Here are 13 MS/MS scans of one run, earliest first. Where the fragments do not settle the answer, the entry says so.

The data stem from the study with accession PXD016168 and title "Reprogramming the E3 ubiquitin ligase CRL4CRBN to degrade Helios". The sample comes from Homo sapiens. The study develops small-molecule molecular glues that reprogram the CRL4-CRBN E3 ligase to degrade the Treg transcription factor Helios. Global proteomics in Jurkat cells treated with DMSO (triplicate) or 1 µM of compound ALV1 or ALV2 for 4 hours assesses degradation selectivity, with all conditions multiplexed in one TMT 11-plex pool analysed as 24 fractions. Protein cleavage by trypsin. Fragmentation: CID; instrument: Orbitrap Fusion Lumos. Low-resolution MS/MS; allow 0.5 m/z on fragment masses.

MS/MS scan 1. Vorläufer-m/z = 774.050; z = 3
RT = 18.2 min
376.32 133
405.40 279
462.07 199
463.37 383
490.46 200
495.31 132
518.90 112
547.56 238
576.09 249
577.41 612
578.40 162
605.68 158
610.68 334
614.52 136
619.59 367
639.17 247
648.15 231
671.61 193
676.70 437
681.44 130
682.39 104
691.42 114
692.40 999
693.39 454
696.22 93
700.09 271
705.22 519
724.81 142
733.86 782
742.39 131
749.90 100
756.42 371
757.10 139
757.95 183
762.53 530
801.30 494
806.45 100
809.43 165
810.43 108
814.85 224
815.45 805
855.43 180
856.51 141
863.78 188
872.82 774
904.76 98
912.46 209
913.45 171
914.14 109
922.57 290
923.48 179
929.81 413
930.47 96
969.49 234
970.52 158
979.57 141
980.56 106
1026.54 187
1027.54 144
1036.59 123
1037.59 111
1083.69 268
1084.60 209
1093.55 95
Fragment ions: 376.32 = y1; 405.40 = b5(2+); 463.37 = y2; 490.46 = b7(2+); 495.31 = b2; 518.90 = b8(2+); 547.56 = b9(2+); 576.09 = b10(2+); 578.40 = y3; 614.52 = y11(2+); 619.59 = b11(2+); 648.15 = b12(2+); 671.61 = y13(2+); 676.70 = b13(2+); 681.44 = b4; 692.40 = y4; 693.39 = y4 isotope; 700.09 = y14(2+); 705.22 = b14(2+); 756.42 = y15(2+); 809.43 = b5; 810.43 = b5 isotope; 814.85 = b16(2+); 855.43 = y5; 912.46 = y6; 922.57 = b6; 923.48 = b6 isotope; 929.81 = b18(2+); 969.49 = y7; 970.52 = y7 isotope; 979.57 = b7; 980.56 = b7 isotope; 1026.54 = y8; 1027.54 = y8 isotope; 1036.59 = b8; 1083.69 = y9; 1084.60 = y9 isotope; 1093.55 = b9
Assignment: [TMT6plex]-QHGEQLGGGGSGGGGYNN[Deamidated]SK[TMT6plex]
P(correct): 55%
Could also be: [TMT6plex]-QHGEQLGGGGSGGGGYN[Deamidated]NSK[TMT6plex] 45%

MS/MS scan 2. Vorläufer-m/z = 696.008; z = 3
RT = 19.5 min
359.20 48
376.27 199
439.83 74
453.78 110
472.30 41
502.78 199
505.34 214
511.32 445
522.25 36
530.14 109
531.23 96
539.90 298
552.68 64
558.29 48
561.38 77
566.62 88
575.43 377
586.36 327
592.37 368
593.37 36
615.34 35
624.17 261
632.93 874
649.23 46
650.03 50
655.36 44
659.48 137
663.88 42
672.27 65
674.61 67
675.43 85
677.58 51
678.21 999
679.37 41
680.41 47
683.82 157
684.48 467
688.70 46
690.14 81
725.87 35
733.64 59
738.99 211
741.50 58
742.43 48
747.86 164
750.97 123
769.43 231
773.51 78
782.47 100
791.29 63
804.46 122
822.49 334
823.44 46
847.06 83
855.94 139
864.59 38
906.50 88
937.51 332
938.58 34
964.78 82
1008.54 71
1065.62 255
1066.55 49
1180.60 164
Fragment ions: 359.20 = b1; 376.27 = y1; 453.78 = b6(2+); 472.30 = b2; 505.34 = y2; 511.32 = b7(2+); 539.90 = b8(2+); 558.29 = a3; 575.43 = b9(2+); 586.36 = b3; 592.37 = y3; 593.37 = y3 isotope; 632.93 = b10(2+); 655.36 = b4; 659.48 = y10(2+); 675.43 = y4-H2O; 690.14 = precursor-H2O(3+); 738.99 = b12-H2O(2+); 747.86 = b12(2+); 750.97 = y12(2+); 769.43 = b5; 782.47 = b13-H2O(2+); 791.29 = b13(2+); 804.46 = y5-H2O; 822.49 = y5; 823.44 = y5 isotope; 847.06 = b14-H2O(2+); 864.59 = y14(2+); 906.50 = b6; 937.51 = y6; 938.58 = y6 isotope; 1008.54 = y7; 1065.62 = y8; 1066.55 = y8 isotope; 1180.60 = y9
Assignment: [TMT6plex]-ELNS[Dehydrated]NHDGADETSEK[TMT6plex]
P(correct): 85%
Could also be: another sequence or form 15%

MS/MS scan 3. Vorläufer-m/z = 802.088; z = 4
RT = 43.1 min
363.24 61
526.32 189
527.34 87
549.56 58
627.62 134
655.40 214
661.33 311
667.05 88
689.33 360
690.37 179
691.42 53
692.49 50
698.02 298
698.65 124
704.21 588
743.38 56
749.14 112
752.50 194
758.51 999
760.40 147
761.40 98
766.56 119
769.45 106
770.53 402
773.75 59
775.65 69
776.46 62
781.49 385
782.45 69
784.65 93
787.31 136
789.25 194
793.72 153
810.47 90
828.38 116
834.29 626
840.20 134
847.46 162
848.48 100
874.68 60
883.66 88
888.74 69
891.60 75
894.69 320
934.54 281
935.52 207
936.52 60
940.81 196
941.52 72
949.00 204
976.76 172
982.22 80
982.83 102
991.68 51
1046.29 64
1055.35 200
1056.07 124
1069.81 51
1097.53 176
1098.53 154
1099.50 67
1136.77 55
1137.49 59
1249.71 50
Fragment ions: 363.24 = y3; 526.32 = y4; 527.34 = y4 isotope; 627.62 = b13(3+); 661.33 = b14(3+); 667.05 = b9(2+); 689.33 = y5; 690.37 = y5 isotope; 698.02 = b10-H3PO4(2+); 743.38 = y6-NH3; 760.40 = y6; 787.31 = b17(3+); 834.29 = b12-H3PO4(2+); 847.46 = y7; 848.48 = y7 isotope; 883.66 = b12(2+); 934.54 = y8; 935.52 = y8 isotope; 940.81 = b13(2+); 1055.35 = b15(2+); 1097.53 = y9; 1098.53 = y9 isotope; 1136.77 = b16(2+)
Assignment: [TMT6plex]-S[Phospho]HSDNDRPNC[Carbamidomethyl]SWNTQYSSAYYTSR
P(correct): 40%
Could also be: [TMT6plex]-SHS[Phospho]DNDRPNC[Carbamidomethyl]SWNTQYSSAYYTSR 35%; [TMT6plex]-SHSDNDRPNC[Carbamidomethyl]S[Phospho]WNTQYSSAYYTSR 15%

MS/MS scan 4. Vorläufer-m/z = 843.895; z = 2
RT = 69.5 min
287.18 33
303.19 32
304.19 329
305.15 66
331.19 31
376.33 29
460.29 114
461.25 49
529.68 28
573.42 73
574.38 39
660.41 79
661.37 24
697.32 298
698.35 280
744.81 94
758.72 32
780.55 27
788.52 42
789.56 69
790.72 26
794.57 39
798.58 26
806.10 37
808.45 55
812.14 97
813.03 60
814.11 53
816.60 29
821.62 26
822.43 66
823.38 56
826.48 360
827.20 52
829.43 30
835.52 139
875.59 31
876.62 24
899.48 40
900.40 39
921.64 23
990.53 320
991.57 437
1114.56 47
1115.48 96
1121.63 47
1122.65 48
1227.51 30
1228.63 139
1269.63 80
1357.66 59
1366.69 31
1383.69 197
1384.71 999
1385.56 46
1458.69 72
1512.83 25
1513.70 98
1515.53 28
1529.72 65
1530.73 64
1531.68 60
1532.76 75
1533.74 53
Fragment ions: 287.18 = y2-NH3; 303.19 = a1; 304.19 = y2; 331.19 = b1; 460.29 = b2; 573.42 = b3; 660.41 = b4; 661.37 = b4 isotope; 697.32 = y5; 788.52 = b5; 875.59 = b6; 899.48 = y7; 990.53 = b7; 1114.56 = y9; 1121.63 = b8; 1227.51 = y10; 1366.69 = b10-NH3; 1383.69 = b10; 1512.83 = b11
Assignment: [TMT6plex]-TELSQSDMFDQ[Deamidated]R
P(correct): 80%
Could also be: another sequence or form 20%

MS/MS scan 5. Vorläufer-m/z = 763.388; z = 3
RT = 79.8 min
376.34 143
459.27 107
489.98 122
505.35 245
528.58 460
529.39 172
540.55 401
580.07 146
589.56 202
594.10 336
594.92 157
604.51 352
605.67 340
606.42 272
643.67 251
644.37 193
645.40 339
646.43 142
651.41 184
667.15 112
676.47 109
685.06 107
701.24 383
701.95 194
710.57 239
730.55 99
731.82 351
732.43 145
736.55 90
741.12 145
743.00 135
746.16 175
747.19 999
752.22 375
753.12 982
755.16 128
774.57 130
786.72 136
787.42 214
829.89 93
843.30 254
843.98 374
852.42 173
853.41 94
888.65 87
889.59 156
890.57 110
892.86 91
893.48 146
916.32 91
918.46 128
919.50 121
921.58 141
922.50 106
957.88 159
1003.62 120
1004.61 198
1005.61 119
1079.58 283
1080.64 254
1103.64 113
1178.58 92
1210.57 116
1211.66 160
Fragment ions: 376.34 = y1; 459.27 = b2; 505.35 = y2; 528.58 = b7(2+); 594.10 = b8(2+); 604.51 = y3; 645.40 = b4; 646.43 = b4 isotope; 701.24 = b10(2+); 774.57 = y5; 786.72 = b12(2+); 787.42 = b5-H2O; 843.30 = b13(2+); 888.65 = y6; 892.86 = b14(2+); 918.46 = b6; 1003.62 = y7
Assignment: [TMT6plex]-NDAN[Deamidated]C[Carbamidomethyl]IHMVDNGIVEK[TMT6plex]
P(correct): 55%
Could also be: [TMT6plex]-NDANC[Carbamidomethyl]IHMVDN[Deamidated]GIVEK[TMT6plex] 15%; [TMT6plex]-N[Deamidated]DANC[Carbamidomethyl]IHMVDNGIVEK[TMT6plex] 15%; another sequence or form 15%

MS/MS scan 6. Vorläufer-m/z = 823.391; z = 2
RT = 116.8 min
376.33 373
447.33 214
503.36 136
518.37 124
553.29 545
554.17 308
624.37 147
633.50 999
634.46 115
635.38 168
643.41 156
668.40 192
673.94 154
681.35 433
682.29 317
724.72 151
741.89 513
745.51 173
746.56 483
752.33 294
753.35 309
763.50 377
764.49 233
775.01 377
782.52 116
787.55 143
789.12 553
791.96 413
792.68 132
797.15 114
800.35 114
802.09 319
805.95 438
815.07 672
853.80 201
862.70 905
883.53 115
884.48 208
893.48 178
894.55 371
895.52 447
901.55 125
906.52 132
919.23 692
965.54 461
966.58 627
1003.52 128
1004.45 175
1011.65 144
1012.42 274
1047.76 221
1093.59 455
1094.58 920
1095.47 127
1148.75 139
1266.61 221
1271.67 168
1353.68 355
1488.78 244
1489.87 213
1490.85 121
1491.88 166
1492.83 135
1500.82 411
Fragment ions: 553.29 = y5; 635.38 = b3; 681.35 = y6; 745.51 = b4-H2O; 752.33 = y7; 763.50 = b4; 764.49 = b4 isotope; 883.53 = y8; 894.55 = b5; 965.54 = b6; 1093.59 = b7
Assignment: [TMT6plex]-EYLQMAQN[Deamidated]GSFQ
P(correct): 55%
Could also be: another sequence or form 45%

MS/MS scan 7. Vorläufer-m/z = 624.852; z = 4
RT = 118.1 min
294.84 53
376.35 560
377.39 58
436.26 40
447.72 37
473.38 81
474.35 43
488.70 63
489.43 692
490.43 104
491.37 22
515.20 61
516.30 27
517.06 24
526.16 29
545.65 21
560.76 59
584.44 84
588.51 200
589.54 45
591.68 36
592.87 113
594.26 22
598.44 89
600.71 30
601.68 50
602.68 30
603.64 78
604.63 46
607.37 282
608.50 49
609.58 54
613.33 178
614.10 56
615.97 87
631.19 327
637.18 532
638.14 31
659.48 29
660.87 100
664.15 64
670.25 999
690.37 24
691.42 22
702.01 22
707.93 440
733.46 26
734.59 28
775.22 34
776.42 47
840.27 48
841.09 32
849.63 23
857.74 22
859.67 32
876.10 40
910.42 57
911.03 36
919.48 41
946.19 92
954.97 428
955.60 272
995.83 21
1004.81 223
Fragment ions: 376.35 = y1; 377.39 = y1 isotope; 489.43 = y2; 490.43 = y2 isotope; 588.51 = y3; 589.54 = y3 isotope; 613.33 = b15(3+) or b9-NH3(2+); 637.18 = b16(3+); 659.48 = y4; 670.25 = b17(3+); 707.93 = b18(3+); 859.67 = y14(2+); 876.10 = b14(2+); 946.19 = b16-H2O(2+); 954.97 = b16(2+); 1004.81 = b17(2+)
Assignment: [TMT6plex]-VIHLSN[Deamidated]LPHSGYSDSAVLK[TMT6plex]
P(correct): 85%
Could also be: another sequence or form 15%

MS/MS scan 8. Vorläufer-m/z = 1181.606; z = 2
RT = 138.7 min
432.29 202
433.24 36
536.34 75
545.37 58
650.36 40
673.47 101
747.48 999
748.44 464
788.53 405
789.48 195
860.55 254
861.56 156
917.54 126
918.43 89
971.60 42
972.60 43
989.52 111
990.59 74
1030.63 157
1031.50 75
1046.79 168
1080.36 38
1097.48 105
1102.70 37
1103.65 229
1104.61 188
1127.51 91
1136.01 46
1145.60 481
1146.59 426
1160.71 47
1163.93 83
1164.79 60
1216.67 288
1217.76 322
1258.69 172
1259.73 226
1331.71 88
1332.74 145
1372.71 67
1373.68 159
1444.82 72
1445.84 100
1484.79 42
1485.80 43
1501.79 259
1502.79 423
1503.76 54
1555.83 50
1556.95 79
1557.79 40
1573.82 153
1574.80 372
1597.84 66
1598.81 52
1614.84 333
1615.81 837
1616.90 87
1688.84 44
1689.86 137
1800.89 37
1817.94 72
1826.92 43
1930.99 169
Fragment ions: 432.29 = b2; 433.24 = b2 isotope; 536.34 = y2; 545.37 = b3; 650.36 = y3; 673.47 = b4; 747.48 = y4; 748.44 = y4 isotope; 788.53 = b5; 789.48 = b5 isotope; 860.55 = y5; 861.56 = y5 isotope; 917.54 = b6; 918.43 = b6 isotope; 971.60 = y6-H2O; 972.60 = y6-NH3; 989.52 = y6; 990.59 = y6 isotope; 1030.63 = b7; 1031.50 = b7 isotope; 1103.65 = y7; 1104.61 = y7 isotope; 1127.51 = b8-H2O; 1145.60 = b8; 1146.59 = b8 isotope; 1216.67 = y8; 1258.69 = b9; 1331.71 = y9; 1372.71 = b10; 1444.82 = y10; 1484.79 = b11-NH3; 1485.80 = b11-NH3 isotope; 1501.79 = b11; 1555.83 = y11-H2O; 1556.95 = y11-NH3; 1557.79 = y11-NH3 isotope; 1573.82 = y11; 1597.84 = b12-NH3; 1598.81 = b12-NH3 isotope; 1614.84 = b12; 1688.84 = y12
Assignment: [TMT6plex]-SDLQDELDINELPNC[Carbamidomethyl]K[TMT6plex] picked at isotope +1
P(correct): 85%
Could also be: [TMT6plex]-SDLQDELDIN[Deamidated]ELPNC[Carbamidomethyl]K[TMT6plex] 10%

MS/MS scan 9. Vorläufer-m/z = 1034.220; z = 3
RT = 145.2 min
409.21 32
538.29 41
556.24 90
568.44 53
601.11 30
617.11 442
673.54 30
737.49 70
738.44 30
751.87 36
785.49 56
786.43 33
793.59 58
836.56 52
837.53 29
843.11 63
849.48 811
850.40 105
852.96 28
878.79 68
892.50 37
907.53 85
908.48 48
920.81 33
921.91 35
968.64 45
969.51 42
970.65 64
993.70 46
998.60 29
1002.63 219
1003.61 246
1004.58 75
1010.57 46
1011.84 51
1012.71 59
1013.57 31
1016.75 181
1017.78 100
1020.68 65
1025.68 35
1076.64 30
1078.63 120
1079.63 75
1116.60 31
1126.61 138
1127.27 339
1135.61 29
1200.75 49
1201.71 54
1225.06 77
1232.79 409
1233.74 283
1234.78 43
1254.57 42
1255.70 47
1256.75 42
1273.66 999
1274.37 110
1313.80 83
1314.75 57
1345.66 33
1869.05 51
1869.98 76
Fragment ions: 409.21 = b4-H2O; 538.29 = b5-H2O; 556.24 = b5; 568.44 = y8(2+); 617.11 = y9(2+); 673.54 = y10(2+); 793.59 = b15(2+); 843.11 = b16(2+); 849.48 = b8; 850.40 = b8 isotope; 878.79 = b17(2+); 1025.68 = b10-H2O; 1126.61 = y19(2+); 1135.61 = y8; 1225.06 = y21(2+); 1232.79 = y9; 1233.74 = y9 isotope; 1273.66 = y22(2+); 1313.80 = b25(2+); 1345.66 = y10; 1869.05 = b18
Assignment: EPEAEPPVPPQVSVEVALPPPAEHEVK[TMT6plex]
P(correct): 90%

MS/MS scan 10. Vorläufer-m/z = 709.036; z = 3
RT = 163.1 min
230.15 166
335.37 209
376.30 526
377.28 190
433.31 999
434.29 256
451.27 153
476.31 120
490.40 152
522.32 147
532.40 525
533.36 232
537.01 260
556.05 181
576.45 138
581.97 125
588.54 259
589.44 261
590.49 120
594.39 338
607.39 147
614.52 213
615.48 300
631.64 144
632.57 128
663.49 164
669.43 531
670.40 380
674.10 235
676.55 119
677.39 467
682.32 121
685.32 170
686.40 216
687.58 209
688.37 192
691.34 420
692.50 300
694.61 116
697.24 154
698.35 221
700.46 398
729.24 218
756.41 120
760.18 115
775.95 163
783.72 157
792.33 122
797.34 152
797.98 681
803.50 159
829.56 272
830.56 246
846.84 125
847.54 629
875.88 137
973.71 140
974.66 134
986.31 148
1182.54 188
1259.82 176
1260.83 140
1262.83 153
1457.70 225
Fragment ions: 335.37 = y4(2+) or b3(2+); 376.30 = y1; 377.28 = y1 isotope; 433.31 = y2; 434.29 = y2 isotope; 522.32 = b2; 532.40 = y3; 533.36 = y3 isotope; 537.01 = y8(2+); 556.05 = b7(2+); 669.43 = y4; 676.55 = y10-H2O(2+); 685.32 = y10(2+); 729.24 = y11(2+) or b10(2+); 756.41 = b4; 797.34 = b11(2+) or y5; 846.84 = b12(2+)
Assignment: [TMT6plex]-EYFSWE[Dehydrated]GAFQHVGK[TMT6plex]
P(correct): 70%
Could also be: [TMT6plex]-EYFS[Dehydrated]WEGAFQHVGK[TMT6plex] 15%; another sequence or form 15%

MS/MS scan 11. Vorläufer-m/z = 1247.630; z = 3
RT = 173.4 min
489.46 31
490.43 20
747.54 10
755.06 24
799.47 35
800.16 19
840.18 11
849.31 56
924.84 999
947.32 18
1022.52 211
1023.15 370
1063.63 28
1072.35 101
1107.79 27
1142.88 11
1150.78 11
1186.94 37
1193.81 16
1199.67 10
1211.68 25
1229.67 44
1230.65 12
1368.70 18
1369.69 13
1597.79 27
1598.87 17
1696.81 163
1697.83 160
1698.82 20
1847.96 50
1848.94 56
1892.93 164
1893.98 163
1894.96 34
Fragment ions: 799.47 = b14(2+); 924.84 = y15(2+); 1022.52 = y17(2+); 1072.35 = y18(2+); 1107.79 = y19(2+); 1186.94 = y21(2+); 1368.70 = b11; 1369.69 = b11 isotope; 1597.79 = b14; 1598.87 = b14 isotope; 1696.81 = b15; 1697.83 = b15 isotope; 1847.96 = y15; 1848.94 = y15 isotope; 1892.93 = b17; 1893.98 = b17 isotope
Assignment: [TMT6plex]-TLTSDSSSSC[Carbamidomethyl]ISAAVPVPPC[Carbamidomethyl]PSSETSESLLSK[TMT6plex] picked at isotope +1
P(correct): 60%
Could also be: another sequence or form 40%

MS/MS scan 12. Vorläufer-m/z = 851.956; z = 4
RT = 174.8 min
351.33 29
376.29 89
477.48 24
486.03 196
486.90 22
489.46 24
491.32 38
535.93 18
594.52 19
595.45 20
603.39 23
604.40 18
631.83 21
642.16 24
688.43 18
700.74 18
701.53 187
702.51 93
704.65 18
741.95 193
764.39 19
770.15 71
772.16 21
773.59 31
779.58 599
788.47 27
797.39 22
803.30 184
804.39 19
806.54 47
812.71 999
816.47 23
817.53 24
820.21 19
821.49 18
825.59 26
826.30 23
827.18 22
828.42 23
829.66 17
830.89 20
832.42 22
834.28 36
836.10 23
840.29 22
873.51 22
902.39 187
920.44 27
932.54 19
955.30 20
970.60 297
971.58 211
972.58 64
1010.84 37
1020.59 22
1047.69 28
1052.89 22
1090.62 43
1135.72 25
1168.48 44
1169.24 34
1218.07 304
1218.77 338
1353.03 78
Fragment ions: 351.33 = y4(2+); 376.29 = y1; 486.03 = y7(2+); 491.32 = y2; 701.53 = y4; 702.51 = y4 isotope; 816.47 = y5; 873.51 = y6; 970.60 = y7; 971.58 = y7 isotope; 1047.69 = b16(2+); 1052.89 = y16(2+); 1218.07 = b19(2+)
Assignment: [TMT6plex]-THTQGQAFSLSVFHHWQIVPGDPLDK[TMT6plex] picked at isotope +1
P(correct): 95%

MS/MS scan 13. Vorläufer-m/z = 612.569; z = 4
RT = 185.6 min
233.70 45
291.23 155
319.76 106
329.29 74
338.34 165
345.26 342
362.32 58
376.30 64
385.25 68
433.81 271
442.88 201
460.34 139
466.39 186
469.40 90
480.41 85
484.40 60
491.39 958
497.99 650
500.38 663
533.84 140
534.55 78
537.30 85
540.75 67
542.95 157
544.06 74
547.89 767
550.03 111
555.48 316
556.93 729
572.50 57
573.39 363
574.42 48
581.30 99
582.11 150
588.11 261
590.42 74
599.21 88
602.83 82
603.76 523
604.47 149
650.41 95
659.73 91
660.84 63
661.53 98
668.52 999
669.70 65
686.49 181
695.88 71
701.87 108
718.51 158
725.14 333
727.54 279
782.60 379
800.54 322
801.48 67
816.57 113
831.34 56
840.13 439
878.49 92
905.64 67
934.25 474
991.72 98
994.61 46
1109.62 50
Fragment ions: 233.70 = b2(2+); 291.23 = b3(2+); 319.76 = b4(2+); 329.29 = b1; 345.26 = y3; 385.25 = b5(2+); 442.88 = b6(2+); 460.34 = y4; 466.39 = b2; 469.40 = y8(2+); 497.99 = y9(2+); 500.38 = b7(2+); 550.03 = b13(3+); 555.48 = y10(2+); 556.93 = b8(2+); 573.39 = y5; 574.42 = y5 isotope; 581.30 = b3; 588.11 = b14(3+); 668.52 = y12(2+); 686.49 = y6; 718.51 = b11-H2O(2+); 725.14 = y13(2+); 727.54 = b11(2+); 782.60 = y14(2+); 800.54 = y7; 801.48 = y7 isotope; 840.13 = y15(2+); 905.64 = y16(2+); 934.25 = y17(2+); 991.72 = y18(2+); 1109.62 = y10
Assignment: [TMT6plex]-VHN[Deamidated]GMDDLILDGHNILDGLR
P(correct): 98%